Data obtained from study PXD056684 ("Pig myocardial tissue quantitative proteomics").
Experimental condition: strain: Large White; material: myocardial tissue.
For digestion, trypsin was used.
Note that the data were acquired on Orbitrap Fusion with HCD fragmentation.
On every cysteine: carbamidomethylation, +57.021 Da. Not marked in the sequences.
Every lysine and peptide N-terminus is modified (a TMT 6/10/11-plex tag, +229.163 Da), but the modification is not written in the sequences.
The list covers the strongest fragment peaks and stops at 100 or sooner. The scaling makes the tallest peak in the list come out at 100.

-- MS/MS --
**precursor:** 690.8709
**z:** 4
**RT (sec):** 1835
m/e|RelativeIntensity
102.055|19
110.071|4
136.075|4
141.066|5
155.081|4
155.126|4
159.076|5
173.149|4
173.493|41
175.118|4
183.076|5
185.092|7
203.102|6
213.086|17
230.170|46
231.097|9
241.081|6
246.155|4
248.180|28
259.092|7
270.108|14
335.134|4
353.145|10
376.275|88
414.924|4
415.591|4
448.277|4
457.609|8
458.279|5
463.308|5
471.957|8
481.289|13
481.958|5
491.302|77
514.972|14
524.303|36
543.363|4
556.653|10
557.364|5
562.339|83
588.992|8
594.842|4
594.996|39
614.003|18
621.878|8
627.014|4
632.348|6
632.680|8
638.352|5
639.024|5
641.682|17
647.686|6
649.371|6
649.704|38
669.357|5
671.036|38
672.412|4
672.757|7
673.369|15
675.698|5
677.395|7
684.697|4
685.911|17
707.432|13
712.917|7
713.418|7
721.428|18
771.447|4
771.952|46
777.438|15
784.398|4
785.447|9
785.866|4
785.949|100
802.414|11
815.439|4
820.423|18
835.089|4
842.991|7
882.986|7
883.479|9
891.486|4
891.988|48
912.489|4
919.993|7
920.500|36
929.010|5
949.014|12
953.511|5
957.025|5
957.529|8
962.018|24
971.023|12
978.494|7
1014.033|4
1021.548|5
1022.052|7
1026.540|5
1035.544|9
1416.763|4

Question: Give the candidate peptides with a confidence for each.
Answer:
1. LKQREEQAEPDGTEEADK (99%)

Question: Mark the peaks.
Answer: 785.95 b9^2+, 376.28 y1, 562.34 y3, 491.30 y2, 891.99 b11^2+, 230.17 whole tag, 595.00 b11^3+, 524.30 b9^3+, 920.50 b12^2+, 962.02 b13-H2O^2+, 102.06 imm E, 820.42 y5, 721.43 b8^2+, 614.00 b12^3+, 213.09 int PD, 685.91 b7^2+, 673.37 y4-H2O, 777.44 b9-NH3^2+, 270.11 int PDG, 481.29 b8^3+, 971.02 b13^2+, 802.41 y5-H2O, 556.65 b10^3+, 231.10 int TE, 883.48 b11-NH3^2+, 1035.54 b14^2+, 457.61 b7^3+, 621.88 b6^2+, 713.42 b8-NH3^2+ isotope, 185.09 int PD-CO, 882.99 b11-H2O^2+, 712.92 b8-NH3^2+, 677.40 b7-NH3^2+, 259.09 int EE, 978.49 y7, 241.08 int EE-H2O, 647.69 b13^3+, 203.10 int TE-CO, 557.36 b5^2+, 159.08 int GT, 141.07 int GT-H2O, 1026.54 b14-H2O^2+, 246.16 y2^2+, 414.92 b6^3+

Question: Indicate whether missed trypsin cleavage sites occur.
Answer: Missed sites: 2, after K2 and R4.

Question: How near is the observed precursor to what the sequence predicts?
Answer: The error is 0.0 ppm, given a calculated m/z of 690.8709.

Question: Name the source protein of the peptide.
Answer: Myosin-7 (MYH7, P79293), residues 366 to 383 (shared; other genes: 15).

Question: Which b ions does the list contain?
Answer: b5, b6, b7, b8, b9, b10, b11, b12, b13 and b14.